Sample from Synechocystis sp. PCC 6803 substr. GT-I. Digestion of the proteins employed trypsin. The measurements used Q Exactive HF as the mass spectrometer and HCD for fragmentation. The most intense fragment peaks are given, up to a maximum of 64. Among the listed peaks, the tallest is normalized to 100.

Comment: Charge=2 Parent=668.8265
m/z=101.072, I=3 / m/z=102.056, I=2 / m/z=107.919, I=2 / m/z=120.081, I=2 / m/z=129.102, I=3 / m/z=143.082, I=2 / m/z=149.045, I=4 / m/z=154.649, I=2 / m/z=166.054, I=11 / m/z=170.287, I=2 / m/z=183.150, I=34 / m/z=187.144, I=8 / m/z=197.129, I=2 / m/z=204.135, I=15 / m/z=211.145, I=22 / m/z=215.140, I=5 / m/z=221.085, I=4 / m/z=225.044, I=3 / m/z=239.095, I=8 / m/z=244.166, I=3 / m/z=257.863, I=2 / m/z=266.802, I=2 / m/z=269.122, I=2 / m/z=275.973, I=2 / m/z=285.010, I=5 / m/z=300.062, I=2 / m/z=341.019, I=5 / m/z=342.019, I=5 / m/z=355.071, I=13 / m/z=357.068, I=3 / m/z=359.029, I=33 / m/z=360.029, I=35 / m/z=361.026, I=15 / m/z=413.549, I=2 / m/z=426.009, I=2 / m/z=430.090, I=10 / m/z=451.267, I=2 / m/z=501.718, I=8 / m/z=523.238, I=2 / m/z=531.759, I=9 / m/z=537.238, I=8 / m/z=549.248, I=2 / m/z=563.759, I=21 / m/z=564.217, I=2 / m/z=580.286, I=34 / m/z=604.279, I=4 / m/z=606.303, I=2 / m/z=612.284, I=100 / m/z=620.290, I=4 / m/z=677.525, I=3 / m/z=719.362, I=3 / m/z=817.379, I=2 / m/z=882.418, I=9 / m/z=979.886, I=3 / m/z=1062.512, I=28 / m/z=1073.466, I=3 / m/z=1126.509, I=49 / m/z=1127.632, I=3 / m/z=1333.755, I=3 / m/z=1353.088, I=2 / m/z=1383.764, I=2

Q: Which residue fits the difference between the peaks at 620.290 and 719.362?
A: With a residue mass of 99.068, valine (V) matches the gap of 99.072.

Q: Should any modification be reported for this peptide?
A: Yes, modified as follows: oxidation on M4.

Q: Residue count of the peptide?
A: Number of residues: 12.

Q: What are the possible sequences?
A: LPPM[Oxidation]YVASEEGK [0.99]

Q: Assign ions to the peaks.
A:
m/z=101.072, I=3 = ? / m/z=102.056, I=2 = imm. E / m/z=107.919, I=2 = ? / m/z=120.081, I=2 = ? / m/z=129.102, I=3 = y1-H2O / m/z=143.082, I=2 = ? / m/z=149.045, I=4 = ? / m/z=154.649, I=2 = ? / m/z=166.054, I=11 = ? / m/z=170.287, I=2 = ? / m/z=183.150, I=34 = a2 / m/z=187.144, I=8 = ? / m/z=197.129, I=2 = ? / m/z=204.135, I=15 = y2 / m/z=211.145, I=22 = b2 / m/z=215.140, I=5 = ? / m/z=221.085, I=4 = ? / m/z=225.044, I=3 = ? / m/z=239.095, I=8 = ? / m/z=244.166, I=3 = ? / m/z=257.863, I=2 = ? / m/z=266.802, I=2 = ? / m/z=269.122, I=2 = ? / m/z=275.973, I=2 = ? / m/z=285.010, I=5 = ? / m/z=300.062, I=2 = ? / m/z=341.019, I=5 = ? / m/z=342.019, I=5 = ? / m/z=355.071, I=13 = ? / m/z=357.068, I=3 = ? / m/z=359.029, I=33 = ? / m/z=360.029, I=35 = ? / m/z=361.026, I=15 = ? / m/z=413.549, I=2 = ? / m/z=426.009, I=2 = ? / m/z=430.090, I=10 = ? / m/z=451.267, I=2 = ? / m/z=501.718, I=8 = ? / m/z=523.238, I=2 = ? / m/z=531.759, I=9 = y10-CH4SO++ / m/z=537.238, I=8 = ? / m/z=549.248, I=2 = y5 / m/z=563.759, I=21 = y10++ / m/z=564.217, I=2 = ? / m/z=580.286, I=34 = y11-CH4SO++ / m/z=604.279, I=4 = int PPM[Oxidation]YV / m/z=606.303, I=2 = ? / m/z=612.284, I=100 = y11++ / m/z=620.290, I=4 = y6 / m/z=677.525, I=3 = ? / m/z=719.362, I=3 = y7 / m/z=817.379, I=2 = ? / m/z=882.418, I=9 = y8 / m/z=979.886, I=3 = ? / m/z=1062.512, I=28 = y10-CH4SO / m/z=1073.466, I=3 = ? / m/z=1126.509, I=49 = y10 / m/z=1127.632, I=3 = ? / m/z=1333.755, I=3 = ? / m/z=1353.088, I=2 = ? / m/z=1383.764, I=2 = ?

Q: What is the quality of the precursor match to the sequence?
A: Theory gives m/z 668.8263; the error is then +0.3 ppm.

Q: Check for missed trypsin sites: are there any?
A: No, none.

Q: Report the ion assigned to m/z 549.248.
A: Peak m/z 549.248 -> y5: the last 5 residues (SEEGK), charge 1+.

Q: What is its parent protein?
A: Sll1739 protein (sll1739, P73385), residues 167 to 178.